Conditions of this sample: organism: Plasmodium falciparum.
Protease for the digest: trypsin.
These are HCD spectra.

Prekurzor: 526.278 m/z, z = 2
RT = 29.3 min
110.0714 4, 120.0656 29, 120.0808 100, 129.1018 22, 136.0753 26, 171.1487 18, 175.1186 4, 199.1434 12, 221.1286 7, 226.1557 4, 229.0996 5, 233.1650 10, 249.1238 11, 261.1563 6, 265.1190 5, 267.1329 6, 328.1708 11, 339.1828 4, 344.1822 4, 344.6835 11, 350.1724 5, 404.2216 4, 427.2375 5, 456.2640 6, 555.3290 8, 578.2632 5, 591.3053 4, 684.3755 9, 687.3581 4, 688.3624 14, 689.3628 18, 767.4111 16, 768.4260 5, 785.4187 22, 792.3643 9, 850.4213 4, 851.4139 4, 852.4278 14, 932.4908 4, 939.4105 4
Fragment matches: 120.0656: y(1) +T, 267.1329: y(2) +F, 226.1557: b(2) +KP, 456.2640: b(4) +MV, 555.3290: b(5) +V, 684.3755: b(6) +E, 785.4187: b(7) +T, 932.4908: b(8) +F, 249.1238: y(2)-H2O, 350.1724: y(3)-H2O, 339.1828: b(3)-H2O, 767.4111: b(7)-H2O, 171.1487: internal VV-CO, 199.1434: internal VV, 229.0996: internal PM, 328.1708: internal PMV, 427.2375: internal PMVV, 120.0808: imm. F
Sequence: KPMVVETFT
Estimated confidence: high, 99%
Alternative assignments: none found
Molecular formula: C48H78N10O14S
Theoretical neutral mass: 1050.5420 Da
Backbone bonds with an ion: 6 of 8